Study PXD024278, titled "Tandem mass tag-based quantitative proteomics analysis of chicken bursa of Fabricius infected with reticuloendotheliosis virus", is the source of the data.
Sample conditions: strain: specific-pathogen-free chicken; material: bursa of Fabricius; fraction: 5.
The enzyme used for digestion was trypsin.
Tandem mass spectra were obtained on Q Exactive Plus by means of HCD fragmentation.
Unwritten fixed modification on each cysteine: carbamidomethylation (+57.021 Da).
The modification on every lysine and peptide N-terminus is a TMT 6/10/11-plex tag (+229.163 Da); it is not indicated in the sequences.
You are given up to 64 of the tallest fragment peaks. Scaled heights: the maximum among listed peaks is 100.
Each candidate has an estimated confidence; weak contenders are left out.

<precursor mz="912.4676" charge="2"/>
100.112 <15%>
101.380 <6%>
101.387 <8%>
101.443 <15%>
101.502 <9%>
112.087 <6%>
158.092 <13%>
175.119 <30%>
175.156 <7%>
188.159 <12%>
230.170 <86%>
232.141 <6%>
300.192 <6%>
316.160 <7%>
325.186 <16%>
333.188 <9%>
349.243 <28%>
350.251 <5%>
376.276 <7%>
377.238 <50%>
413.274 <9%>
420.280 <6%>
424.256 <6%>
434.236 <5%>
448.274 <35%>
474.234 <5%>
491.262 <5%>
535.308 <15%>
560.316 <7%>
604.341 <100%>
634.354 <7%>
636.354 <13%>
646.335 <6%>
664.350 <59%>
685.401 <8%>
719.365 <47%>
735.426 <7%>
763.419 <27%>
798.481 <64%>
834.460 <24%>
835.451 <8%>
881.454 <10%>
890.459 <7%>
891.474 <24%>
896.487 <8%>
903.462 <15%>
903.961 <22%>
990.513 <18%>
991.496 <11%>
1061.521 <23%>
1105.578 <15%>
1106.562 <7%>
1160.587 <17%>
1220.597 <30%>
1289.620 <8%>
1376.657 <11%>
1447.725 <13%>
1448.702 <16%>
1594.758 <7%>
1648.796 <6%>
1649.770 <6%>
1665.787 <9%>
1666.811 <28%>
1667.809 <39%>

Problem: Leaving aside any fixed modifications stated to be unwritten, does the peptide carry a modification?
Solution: No, nothing to report.

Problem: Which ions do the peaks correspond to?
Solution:
ion	m/z
imm(R-NH3)	112.087
y1-NH3	158.092
y1	175.119
intact tag	230.170
y2	232.141
y3-NH3	316.160
y3	333.188
a1	349.243
b1	377.238
a2	420.280
y4	434.236
b2	448.274
y5-NH3	474.234
y5	491.262
b3	535.308
y6	604.341
a4	636.354
b4-H2O	646.335
b4	664.350
y7	719.365
a5	735.426
b5	763.419
b6	834.460
b7	891.474
p-H2O++	903.462
p-NH3++	903.961
y11	1061.521
b9	1105.578
y12	1160.587
b10	1220.597
y13	1289.620
y14	1376.657

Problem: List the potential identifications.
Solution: FASEVAGVDDLGTTGR - 0.99

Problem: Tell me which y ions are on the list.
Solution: y1, y2, y3, y4, y5, y6, y7, y11, y12, y13 and y14.

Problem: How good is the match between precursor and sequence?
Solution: Calc. m/z 912.4705, error -3.2 ppm.